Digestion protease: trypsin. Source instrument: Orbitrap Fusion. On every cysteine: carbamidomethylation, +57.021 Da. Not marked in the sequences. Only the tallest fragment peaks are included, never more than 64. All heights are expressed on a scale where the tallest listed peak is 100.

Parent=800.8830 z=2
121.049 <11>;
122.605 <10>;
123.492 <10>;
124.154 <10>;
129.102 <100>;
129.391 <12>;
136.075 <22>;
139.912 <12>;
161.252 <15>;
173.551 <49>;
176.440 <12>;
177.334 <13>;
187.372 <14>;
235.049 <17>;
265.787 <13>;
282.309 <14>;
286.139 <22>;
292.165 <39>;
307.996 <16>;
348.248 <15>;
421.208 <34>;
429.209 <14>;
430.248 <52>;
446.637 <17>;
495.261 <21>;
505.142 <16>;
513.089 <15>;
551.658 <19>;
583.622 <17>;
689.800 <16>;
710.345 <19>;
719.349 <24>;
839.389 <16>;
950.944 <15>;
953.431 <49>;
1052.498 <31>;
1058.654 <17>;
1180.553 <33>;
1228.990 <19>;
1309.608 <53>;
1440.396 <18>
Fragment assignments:
129.102	y1-H2O
136.075	immonium Y
292.165	b2
421.208	b3
495.261	y4
710.345	y6
719.349	y12++
839.389	y7
953.431	y8
1052.498	y9
1180.553	y10
1309.608	y11
Peptide call: YKEQVNETNNYAK
How sure: very strong, 99%
Alternatives: none found
Modified residues: none | Formula: C69H105N19O25 | Calculated mass: 1599.7529 Da | Mass error: -0.9 ppm | Share of listed intensity explained: 47% | Backbone bonds with an ion: 8 of 12 | Observed mass: 1599.751 Da